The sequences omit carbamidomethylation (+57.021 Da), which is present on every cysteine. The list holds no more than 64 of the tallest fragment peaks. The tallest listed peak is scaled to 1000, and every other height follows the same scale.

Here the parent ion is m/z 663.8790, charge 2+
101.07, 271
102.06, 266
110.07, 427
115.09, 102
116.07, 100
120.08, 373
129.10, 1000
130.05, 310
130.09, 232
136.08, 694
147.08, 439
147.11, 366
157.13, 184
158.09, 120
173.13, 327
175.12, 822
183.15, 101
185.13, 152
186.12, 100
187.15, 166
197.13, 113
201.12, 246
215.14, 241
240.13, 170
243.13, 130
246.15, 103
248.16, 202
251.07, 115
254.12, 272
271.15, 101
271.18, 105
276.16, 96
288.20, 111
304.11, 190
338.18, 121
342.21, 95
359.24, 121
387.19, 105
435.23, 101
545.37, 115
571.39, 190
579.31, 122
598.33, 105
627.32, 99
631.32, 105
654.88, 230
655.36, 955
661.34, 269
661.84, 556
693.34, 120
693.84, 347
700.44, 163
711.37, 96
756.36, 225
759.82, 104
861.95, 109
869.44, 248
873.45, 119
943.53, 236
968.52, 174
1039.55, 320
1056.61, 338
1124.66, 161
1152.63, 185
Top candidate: NRLNEELVAIR
Probability: 0.99
Competing matches: -
Modified residues: none
Elemental formula: C56H99N19O18
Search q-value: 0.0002
Protein match: Uncharacterized protein (pdam_00001018, A0A3M6T619)
Location: 106-116
Order not fixed by the main ion series: N1-R2, N4-E5
Interpreted peaks: 175.12 [y1]; 288.20 [y2]; 359.24 [y3]; 571.39 [y5]; 700.44 [y6]; 943.53 [y8]; 1056.61 [y9]; 271.15 [b2]; 627.32 [b5]; 756.36 [b6]; 869.44 [b7]; 435.23 [b7++]; 968.52 [b8]; 1039.55 [b9]; 1152.63 [b10]; 158.09 [y1-NH3]; 271.18 [y2-NH3]; 342.21 [y3-NH3]; 598.33 [y10-NH3++]; 254.12 [b2-NH3]; 654.88 [precursor-H2O++]; 655.36 [precursor-NH3++]; 102.06 [imm E]

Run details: The sample originates from Pocillopora acuta. Sample details: material: whole larvae (pool of 10); time: planula larva. The peptides result from digestion with trypsin. Acquired on Q Exactive HF with HCD.